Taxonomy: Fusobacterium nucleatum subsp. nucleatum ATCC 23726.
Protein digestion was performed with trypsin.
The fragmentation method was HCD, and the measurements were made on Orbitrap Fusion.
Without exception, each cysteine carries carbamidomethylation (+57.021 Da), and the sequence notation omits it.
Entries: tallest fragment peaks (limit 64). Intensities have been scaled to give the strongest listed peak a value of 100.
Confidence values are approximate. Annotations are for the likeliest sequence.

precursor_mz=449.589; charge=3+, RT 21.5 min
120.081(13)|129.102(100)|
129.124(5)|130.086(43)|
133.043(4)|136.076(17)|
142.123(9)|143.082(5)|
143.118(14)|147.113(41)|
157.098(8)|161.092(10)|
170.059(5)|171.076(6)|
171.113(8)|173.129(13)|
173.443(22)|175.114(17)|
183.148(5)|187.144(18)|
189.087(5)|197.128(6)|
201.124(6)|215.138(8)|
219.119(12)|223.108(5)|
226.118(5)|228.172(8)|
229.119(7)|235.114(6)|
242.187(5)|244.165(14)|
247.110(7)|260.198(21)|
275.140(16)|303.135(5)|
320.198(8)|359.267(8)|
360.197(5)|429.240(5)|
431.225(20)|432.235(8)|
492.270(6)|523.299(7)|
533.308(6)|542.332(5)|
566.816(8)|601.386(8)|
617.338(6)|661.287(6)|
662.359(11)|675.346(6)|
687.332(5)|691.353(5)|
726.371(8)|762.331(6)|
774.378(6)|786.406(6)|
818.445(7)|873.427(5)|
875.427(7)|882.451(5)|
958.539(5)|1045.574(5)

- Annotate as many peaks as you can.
  y1 (147.113), y2 (260.198), y3 (359.267), y5 (601.386), y8 (958.539), y9 (1045.574), y9²⁺ (523.299), y10²⁺ (566.816), y11²⁺ (617.338), b2 (215.138), b8 (875.427), y1-H2O (129.102), y1-NH3 (130.086), y2-H2O (242.187), b2-H2O (197.128), a2 (187.144)

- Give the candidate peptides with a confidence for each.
  #1 ITSSDNKEIVLK: 99%